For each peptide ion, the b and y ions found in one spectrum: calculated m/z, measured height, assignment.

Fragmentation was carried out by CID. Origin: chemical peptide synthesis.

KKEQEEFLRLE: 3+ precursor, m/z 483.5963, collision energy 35
148.060 5 y1+
257.197 3 b2+
261.145 9 y2+
265.668 3 y4++
322.174 4 b5++
339.203 22 y5++
386.240 16 b3+
403.724 1 y6++
417.246 43 y3+
460.230 14 b7++
468.245 3 y7++
514.298 5 b4+
516.772 4 b8++
530.330 81 y4+
532.275 5 y8++
594.822 6 b9++
596.796 3 y9++
643.341 17 b5+
651.364 27 b10++
660.843 38 y10++
677.398 100 y5+
772.384 5 b6+
806.441 19 y6+
935.483 3 y7+

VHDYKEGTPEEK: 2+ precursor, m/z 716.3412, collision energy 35
237.135 43 b2+
276.155 22 y2+
352.162 43 b3+
459.232 2 y8++
465.719 2 b8++
502.251 61 y4+
514.246 1 b9++
515.225 24 b4+
540.764 4 y9++
578.767 5 b10++
598.278 4 y10++
603.298 11 y5+
643.320 42 b5+
660.320 43 y6+
666.807 72 y11++
772.362 18 b6+
789.362 47 y7+
829.384 6 b7+
917.457 35 y8+
930.432 45 b8+
1027.484 3 b9+
1080.521 54 y9+
1156.527 32 b10+
1195.548 100 y10+
1285.570 9 b11+

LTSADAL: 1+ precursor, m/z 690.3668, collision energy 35
215.139 2 b2+
318.166 3 y3+
373.208 6 b4+
389.203 3 y4+
476.235 20 y5+
488.235 52 b5+
559.272 100 b6+
577.283 3 y6+

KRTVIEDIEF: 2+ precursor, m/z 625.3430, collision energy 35
285.203 1 b2+
295.129 4 y2+
364.227 1 b6++
408.213 7 y3+
421.740 11 b7++
478.282 13 b8++
485.319 6 b4+
523.240 4 y4+
542.803 100 b9++
561.295 3 y9++
598.404 32 b5+
652.282 2 y5+
727.446 15 b6+
765.367 3 y6+
842.473 40 b7+
864.435 1 y7+
955.557 34 b8+
1084.600 6 b9+
1121.584 2 y9+

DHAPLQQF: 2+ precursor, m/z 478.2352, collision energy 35
166.086 30 y1+
253.093 4 b2+
294.145 42 y2+
324.130 6 b3+
331.666 27 b6++
395.696 100 b7++
421.183 8 b4+
422.203 11 y3+
534.267 24 b5+
535.287 8 y4+
632.340 5 y5+
662.326 83 b6+
703.377 2 y6+
790.384 67 b7+

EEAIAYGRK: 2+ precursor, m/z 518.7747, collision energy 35
259.092 8 b2+
297.672 4 y5++
303.214 1 y2+
330.130 26 b3+
354.214 5 y6++
360.235 22 y3+
389.732 42 y7++
443.214 8 b4+
445.722 2 b8++
454.253 26 y8++
523.299 18 y4+
594.336 100 y5+
677.314 2 b6+
707.420 23 y6+
778.457 21 y7+
890.437 6 b8+
907.500 1 y8+

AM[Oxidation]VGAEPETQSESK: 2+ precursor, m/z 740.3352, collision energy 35
219.080 3 b2+
234.145 2 y2+
318.148 5 b3+
375.170 4 b4+
446.207 8 b5+
450.219 6 y4+
575.249 40 b6+
578.278 4 y5+
631.299 23 y12++
672.302 1 b7+
679.326 8 y6+
704.817 4 y13++
801.345 3 b8+
902.392 3 b9+
905.421 100 y8+
1030.451 4 b10+
1034.464 24 y9+
1105.501 9 y10+
1162.522 22 y11+
1246.526 4 b12+
1261.591 17 y12+
1333.558 3 b13+

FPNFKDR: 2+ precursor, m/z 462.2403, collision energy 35
175.119 12 y1+
245.128 6 b2+
283.158 1 y4++
290.146 4 y2+
340.180 25 y5++
359.171 3 b3+
388.706 100 y6++
418.241 10 y3+
506.240 3 b4+
565.309 16 y4+
634.335 2 b5+
679.352 28 y5+
749.362 12 b6+
776.405 6 y6+

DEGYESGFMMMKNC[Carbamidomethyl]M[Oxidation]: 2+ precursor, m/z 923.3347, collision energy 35
302.098 8 b3+
326.084 15 y2+
440.127 19 y3+
465.162 9 b4+
568.222 81 y4+
594.204 15 b5+
626.736 3 y10++
681.236 12 b6+
691.258 6 y11++
699.262 97 y5+
703.775 5 b12++
738.258 13 b7+
760.796 3 b13++
772.789 15 y12++
801.300 63 y13++
830.303 100 y6+
840.812 37 b14++
865.821 12 y14++
885.326 47 b8+
961.343 81 y7+
1016.367 38 b9+
1108.412 21 y8+
1147.407 40 b10+
1165.433 41 y9+
1252.465 55 y10+
1278.448 43 b11+
1381.508 20 y11+
1406.542 17 b12+
1520.585 13 b13+
1601.593 2 y13+
1680.616 8 b14+

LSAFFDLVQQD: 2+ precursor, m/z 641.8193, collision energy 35
262.103 15 y2+
390.162 54 y3+
419.229 8 b4+
489.230 38 y4+
566.297 46 b5+
602.314 38 y5+
681.324 31 b6+
717.341 46 y6+
794.408 46 b7+
864.410 23 y7+
893.477 100 b8+
1021.535 31 b9+

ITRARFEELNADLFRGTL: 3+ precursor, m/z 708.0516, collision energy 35
215.139 3 b2+
233.150 9 y2+
299.693 28 b5++
371.240 9 b3+
373.227 12 b6++
411.229 6 y7++
437.748 53 b7++
442.277 3 b4+
446.272 19 y4+
502.270 84 b8++
503.769 12 y9++
558.812 16 b9++
560.311 9 y10++
593.341 100 y5+
598.378 37 b5+
615.833 50 b10++
624.833 16 y11++
651.352 56 b11++
689.354 100 y12++
745.447 9 b6+
762.888 6 y13++
765.407 66 b13++
821.452 62 y7+
838.941 41 b14++
840.939 19 y14++
874.489 19 b7+
876.457 56 y15++
892.489 53 y8+
916.992 12 b15++
945.503 19 b16++
954.508 12 y16++
996.026 41 b17++
1003.532 6 b8+
1005.032 12 y17++
1006.532 50 y9+
1116.616 3 b9+
1119.616 31 y10+
1230.659 9 b10+
1248.658 12 y11+

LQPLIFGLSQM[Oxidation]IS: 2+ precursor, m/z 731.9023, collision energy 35
242.150 2 b2+
366.169 3 y3+
452.287 11 b4+
494.228 4 y4+
565.371 80 b5+
581.260 42 y5+
694.344 5 y6+
712.439 47 b6+
751.365 32 y7+
769.461 3 b7+
882.545 65 b8+
898.434 100 y8+
969.577 8 b9+
1011.518 20 y9+
1097.635 4 b10+
1221.655 2 y11+
1244.671 15 b11+

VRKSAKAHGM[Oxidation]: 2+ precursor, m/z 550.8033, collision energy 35
166.053 1 y1+
223.075 5 y2+
256.177 4 b2+
360.134 10 y3+
384.272 6 b3+
431.171 20 y4+
439.770 100 b8++
468.280 47 b9++
471.304 3 b4+
501.269 17 y9++
542.341 57 b5+
559.266 5 y5+
630.303 1 y6+
670.436 26 b6+
717.335 6 y7+
741.473 22 b7+
845.430 12 y8+
878.532 9 b8+